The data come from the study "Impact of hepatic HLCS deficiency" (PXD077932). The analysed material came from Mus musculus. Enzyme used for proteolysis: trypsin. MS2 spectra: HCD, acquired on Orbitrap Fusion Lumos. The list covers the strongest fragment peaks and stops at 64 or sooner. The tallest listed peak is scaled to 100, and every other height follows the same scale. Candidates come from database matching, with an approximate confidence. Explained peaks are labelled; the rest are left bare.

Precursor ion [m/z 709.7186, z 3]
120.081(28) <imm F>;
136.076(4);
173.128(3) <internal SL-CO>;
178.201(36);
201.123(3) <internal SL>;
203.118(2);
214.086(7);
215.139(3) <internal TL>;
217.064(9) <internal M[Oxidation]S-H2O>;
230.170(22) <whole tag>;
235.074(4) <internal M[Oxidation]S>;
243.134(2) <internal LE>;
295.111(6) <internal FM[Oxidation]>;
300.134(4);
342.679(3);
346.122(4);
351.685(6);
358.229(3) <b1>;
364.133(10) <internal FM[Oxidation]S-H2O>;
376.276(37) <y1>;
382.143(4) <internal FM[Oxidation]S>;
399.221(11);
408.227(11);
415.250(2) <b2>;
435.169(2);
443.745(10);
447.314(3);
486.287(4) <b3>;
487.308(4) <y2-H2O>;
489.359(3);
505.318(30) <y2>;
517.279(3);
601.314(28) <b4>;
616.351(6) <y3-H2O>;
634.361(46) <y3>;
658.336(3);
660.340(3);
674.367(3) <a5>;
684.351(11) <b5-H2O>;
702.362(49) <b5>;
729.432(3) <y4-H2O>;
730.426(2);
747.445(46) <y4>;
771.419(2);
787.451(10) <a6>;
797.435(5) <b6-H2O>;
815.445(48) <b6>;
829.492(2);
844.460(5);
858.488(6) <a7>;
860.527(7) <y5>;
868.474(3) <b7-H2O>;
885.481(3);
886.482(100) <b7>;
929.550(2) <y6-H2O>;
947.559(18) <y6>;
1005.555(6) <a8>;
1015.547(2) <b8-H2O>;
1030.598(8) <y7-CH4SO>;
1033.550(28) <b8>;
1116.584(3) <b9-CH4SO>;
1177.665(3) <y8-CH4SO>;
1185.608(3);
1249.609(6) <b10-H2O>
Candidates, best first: {"[TMT6plex]-QGADTLAFM[Oxidation]SLLEEK[TMT6plex]": "99%"}
Mods: a TMT 6/10/11-plex tag on the N-terminus, oxidation on M9 and a TMT 6/10/11-plex tag on K15
Precursor error: +0.2 ppm
Intensity explained: 83%
From protein: Metaxin-1 (Mtx1, P47802)
Taxon: Mus musculus
Neutral mass: 2126.134 Da
Stretches of unproven order: none